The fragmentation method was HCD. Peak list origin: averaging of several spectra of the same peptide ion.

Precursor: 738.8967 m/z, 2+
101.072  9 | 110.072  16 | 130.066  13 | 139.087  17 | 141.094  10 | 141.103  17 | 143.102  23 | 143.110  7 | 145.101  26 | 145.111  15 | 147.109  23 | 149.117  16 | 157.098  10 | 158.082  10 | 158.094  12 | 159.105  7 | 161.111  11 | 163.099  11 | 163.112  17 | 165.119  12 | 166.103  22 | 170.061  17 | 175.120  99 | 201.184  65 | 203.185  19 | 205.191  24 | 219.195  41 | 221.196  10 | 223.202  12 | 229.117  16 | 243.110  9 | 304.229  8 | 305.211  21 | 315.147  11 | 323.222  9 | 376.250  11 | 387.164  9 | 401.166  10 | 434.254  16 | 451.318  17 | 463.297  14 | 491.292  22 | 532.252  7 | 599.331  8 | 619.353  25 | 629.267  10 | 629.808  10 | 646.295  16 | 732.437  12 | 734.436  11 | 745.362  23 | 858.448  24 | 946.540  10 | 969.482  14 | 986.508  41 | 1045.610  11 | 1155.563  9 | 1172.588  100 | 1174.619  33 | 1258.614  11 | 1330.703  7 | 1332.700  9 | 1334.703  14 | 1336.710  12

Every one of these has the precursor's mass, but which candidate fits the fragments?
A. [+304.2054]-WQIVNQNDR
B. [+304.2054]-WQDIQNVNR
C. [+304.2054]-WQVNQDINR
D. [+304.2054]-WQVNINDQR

[+304.2054]-WQIVNQNDR, listed as A.

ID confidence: 99%
Marked peaks: 101.072 is Imm-Q | 158.094 is y(1)-NH3 | 175.120 is y(1) | 305.211 is cleaved tag | 387.164 is y(3)-NH3 | 463.297 is a(1) | 491.292 is b(1) | 532.252 is y(4) | 619.353 is b(2) | 629.267 is y(5)-NH3 | 646.295 is y(5) | 732.437 is b(3) | 745.362 is y(6) | 858.448 is y(7) | 969.482 is y(8)-NH3 | 986.508 is y(8)